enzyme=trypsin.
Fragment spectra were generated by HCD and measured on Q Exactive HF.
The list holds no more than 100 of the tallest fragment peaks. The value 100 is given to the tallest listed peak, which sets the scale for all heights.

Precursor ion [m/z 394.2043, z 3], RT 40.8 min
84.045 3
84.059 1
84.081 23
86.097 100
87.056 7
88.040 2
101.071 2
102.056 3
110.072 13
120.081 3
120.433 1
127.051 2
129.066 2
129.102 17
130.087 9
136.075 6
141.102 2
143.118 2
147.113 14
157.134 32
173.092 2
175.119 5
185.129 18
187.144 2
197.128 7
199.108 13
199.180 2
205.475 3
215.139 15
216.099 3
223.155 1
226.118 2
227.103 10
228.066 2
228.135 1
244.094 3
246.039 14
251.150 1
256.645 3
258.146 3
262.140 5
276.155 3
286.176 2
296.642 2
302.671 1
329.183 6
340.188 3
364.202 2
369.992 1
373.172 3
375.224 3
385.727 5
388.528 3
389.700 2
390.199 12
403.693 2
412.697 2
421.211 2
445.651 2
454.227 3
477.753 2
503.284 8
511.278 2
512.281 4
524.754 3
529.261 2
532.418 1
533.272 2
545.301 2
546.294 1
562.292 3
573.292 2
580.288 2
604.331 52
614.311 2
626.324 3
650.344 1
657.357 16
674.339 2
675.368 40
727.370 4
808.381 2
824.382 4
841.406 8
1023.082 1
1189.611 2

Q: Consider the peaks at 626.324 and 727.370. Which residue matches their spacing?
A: Taking the difference yields 101.046, in agreement with threonine (T), residue mass 101.048.

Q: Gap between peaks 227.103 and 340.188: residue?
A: The spacing of 113.085 matches leucine or isoleucine (L/I), whose residue mass is 113.084.

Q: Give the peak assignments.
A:
y1+ 147.11
y2+ 262.14
y3+ 375.22
y4+ 512.28
y4++ 256.65
y5+ 626.32
y6+ 727.37
y7+ 841.41
y7++ 421.21
y8++ 477.75
b2+ 227.10
b3+ 340.19
b4+ 454.23
b7++ 403.69
y1-H2O+ 129.10
y1-NH3+ 130.09
y7-NH3+ 824.38
y7-NH3++ 412.70
y9-H2O++ 533.27
a2+ 199.11
precursor-NH3+++ 388.53
internal INT 329.18
imm E-H2O 84.05
imm K-NH3 84.08
imm L/I 86.10
imm N 87.06
imm D 88.04
imm E 102.06
imm H 110.07

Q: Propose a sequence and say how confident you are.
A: PEINTNHLDK
Confidence: 99%